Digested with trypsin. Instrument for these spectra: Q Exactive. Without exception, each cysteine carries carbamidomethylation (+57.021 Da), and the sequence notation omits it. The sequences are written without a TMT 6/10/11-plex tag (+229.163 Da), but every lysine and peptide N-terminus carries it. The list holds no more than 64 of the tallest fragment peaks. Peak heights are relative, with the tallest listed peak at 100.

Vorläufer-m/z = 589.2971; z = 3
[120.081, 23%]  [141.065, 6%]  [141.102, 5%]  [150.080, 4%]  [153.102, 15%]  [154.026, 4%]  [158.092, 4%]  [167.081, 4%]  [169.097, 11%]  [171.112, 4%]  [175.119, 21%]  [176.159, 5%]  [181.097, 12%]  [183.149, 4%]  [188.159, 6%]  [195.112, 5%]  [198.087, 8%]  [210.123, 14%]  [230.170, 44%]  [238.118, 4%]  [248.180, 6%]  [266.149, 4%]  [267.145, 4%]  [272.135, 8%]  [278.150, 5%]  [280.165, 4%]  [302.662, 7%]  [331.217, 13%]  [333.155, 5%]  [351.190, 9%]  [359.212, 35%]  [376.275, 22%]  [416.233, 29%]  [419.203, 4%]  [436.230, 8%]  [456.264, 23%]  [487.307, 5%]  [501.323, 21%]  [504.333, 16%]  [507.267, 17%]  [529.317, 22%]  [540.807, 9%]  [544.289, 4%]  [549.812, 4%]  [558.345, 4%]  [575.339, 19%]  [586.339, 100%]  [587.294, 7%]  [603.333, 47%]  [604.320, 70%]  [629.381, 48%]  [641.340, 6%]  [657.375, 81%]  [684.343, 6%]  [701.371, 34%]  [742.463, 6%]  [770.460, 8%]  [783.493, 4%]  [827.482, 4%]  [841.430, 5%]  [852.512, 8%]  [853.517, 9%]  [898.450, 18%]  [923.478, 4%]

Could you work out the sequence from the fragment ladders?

The precursor ion (m/z 589.2971, charge 3+) has a neutral mass of 1764.869 Da.

y ions in order from the C-terminus, measured from water plus a proton (19.018):
y1 175.119: +156.101 = R
y3 436.230: +261.111 = a gap, perhaps F + N
y4 507.267: +71.037 = A
y5 604.320: +97.053 = P
y6 701.371: +97.051 = P
Last y ion to whole peptide (MH+): 1064.51 = a gap, left open

b series, read from the N-terminus, beginning at a proton (1.007):
b1 359.212: +358.205 = E with the terminal +229.16
b2 416.233: +57.021 = G
b3 529.317: +113.084 = L/I
b4 586.339: +57.022 = G
b5 657.375: +71.036 = A
b6 770.460: +113.085 = L/I
b7 827.482: +57.022 = G

b 827.482 plus y 701.371 differs from the neutral mass plus two protons by 238.03 = a gap, left open

What the steps support is EGLGALG{238.03}PPA{261.111}R; they leave the rest open. Leu and Ile weigh the same, so both are written L.

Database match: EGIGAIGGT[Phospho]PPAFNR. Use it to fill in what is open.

The gap of 238.03 is GT[Phospho], calculated 238.035.
The gap of 261.111 is FN, calculated 261.111.
The peptide's calculated mass is 1764.876 Da.

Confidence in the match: firm
Assignments: Imm-F = 120.081; internal PA-28 = 141.102; y_1-17 = 158.092; internal PA = 169.097; internal GI = 171.112; y_1 = 175.119; internal PP = 195.112; cleaved tag = 230.170; internal PPA = 266.149; y_2-17 = 272.135; y_5^2 = 302.662; a_1 = 331.217; internal AFN = 333.155; y_6^2 = 351.190; b_1 = 359.212; b_2 = 416.233; y_3-17 = 419.203; y_3 = 436.230; a_3 = 501.323; y_4 = 507.267; b_3 = 529.317; a_4 = 558.345; b_4 = 586.339; y_5-17 = 587.294; y_5 = 604.320; a_5 = 629.381; b_5 = 657.375; y_6-17 = 684.343; y_6 = 701.371; a_6 = 742.463; b_6 = 770.460; b_7 = 827.482; y_8-98 = 841.430; y_9-98 = 898.450